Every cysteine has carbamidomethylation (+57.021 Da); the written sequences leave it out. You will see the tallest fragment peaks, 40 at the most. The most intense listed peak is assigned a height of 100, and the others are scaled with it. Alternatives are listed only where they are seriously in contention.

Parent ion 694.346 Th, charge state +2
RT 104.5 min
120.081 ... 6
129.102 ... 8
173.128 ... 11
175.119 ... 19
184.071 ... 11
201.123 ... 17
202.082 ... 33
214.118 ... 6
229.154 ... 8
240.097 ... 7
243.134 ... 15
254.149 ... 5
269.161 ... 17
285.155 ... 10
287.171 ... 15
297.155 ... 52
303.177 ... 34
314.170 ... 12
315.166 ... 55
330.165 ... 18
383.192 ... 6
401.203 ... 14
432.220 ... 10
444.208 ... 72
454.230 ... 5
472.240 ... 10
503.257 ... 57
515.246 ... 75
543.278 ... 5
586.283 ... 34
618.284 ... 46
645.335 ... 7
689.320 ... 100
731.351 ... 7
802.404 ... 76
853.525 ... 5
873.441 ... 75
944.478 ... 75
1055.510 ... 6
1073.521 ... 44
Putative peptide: [Carbamyl]-ASLEAAIADAEQR (confidence 90%)
Theoretical neutral mass: 1386.6739 Da | Bonds covered: 11 of 12 | From protein: Keratin, type II cytoskeletal 8 (KRT8, P05787) | Observed mass: 1386.677 Da
Identified fragments:
m/z 175.12: y1+
m/z 303.18: y2+
m/z 432.22: y3+
m/z 503.26: y4+
m/z 618.28: y5+
m/z 689.32: y6+
m/z 802.40: y7+
m/z 873.44: y8+
m/z 944.48: y9+
m/z 1073.52: y10+
m/z 202.08: b2+
m/z 315.17: b3+
m/z 444.21: b4+
m/z 515.25: b5+
m/z 586.28: b6+
m/z 1055.51: y10-H2O+
m/z 184.07: b2-H2O+
m/z 297.16: b3-H2O+
m/z 287.17: a3+
m/z 173.13: internal SL-CO
m/z 201.12: internal SL
m/z 243.13: internal LE
m/z 314.17: internal LEA
m/z 330.17: internal SLE
m/z 401.20: internal SLEA

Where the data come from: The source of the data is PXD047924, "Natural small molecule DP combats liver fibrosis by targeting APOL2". Origin (species): Homo sapiens. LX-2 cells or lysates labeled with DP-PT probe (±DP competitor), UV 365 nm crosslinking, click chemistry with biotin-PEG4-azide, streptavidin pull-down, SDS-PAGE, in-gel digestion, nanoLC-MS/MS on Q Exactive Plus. Sample conditions: strain: LX-2; material: hepatic stellate cells (live-cell labeling); comparison: 10 µM DP-PT probe versus no-probe control. Proteins were subjected to digestion with trypsin. Acquired with HCD fragmentation.